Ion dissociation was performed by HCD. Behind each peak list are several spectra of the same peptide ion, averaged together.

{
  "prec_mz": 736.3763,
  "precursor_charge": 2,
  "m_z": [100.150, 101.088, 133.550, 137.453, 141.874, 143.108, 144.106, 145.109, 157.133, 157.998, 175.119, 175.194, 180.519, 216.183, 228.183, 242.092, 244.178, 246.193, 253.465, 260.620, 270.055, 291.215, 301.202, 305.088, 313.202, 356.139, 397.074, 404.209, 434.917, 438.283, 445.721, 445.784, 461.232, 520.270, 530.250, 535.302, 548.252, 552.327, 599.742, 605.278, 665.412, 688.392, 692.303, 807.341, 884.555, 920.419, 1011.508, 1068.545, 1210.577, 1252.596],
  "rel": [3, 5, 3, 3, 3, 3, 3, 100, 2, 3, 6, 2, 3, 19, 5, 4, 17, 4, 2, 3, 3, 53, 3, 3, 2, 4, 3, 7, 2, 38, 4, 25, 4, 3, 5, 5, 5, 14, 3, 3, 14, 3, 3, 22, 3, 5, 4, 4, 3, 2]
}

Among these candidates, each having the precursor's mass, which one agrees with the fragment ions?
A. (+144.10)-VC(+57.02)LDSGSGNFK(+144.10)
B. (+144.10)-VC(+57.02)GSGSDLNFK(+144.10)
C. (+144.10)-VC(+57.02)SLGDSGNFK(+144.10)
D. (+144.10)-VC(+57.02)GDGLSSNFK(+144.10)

B, peptide (+144.10)-VC(+57.02)GSGSDLNFK(+144.10). b and y ions with a match: 7 for A, 14 for B, 7 for C and 9 for D.

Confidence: 0.99
Identified fragments:
mz,ion
145.109,tag ion
216.183,a1
244.178,b1
291.215,y1
305.088,int. C(+57.02)GS
404.209,b2
438.283,y2
461.232,b3
520.270,a4
530.250,b4-H2O
535.302,y3-NH3
548.252,b4
552.327,y3
605.278,b5
665.412,y4
692.303,b6
807.341,b7
920.419,b8
1011.508,y8
1068.545,y9
1210.577,y10-H2O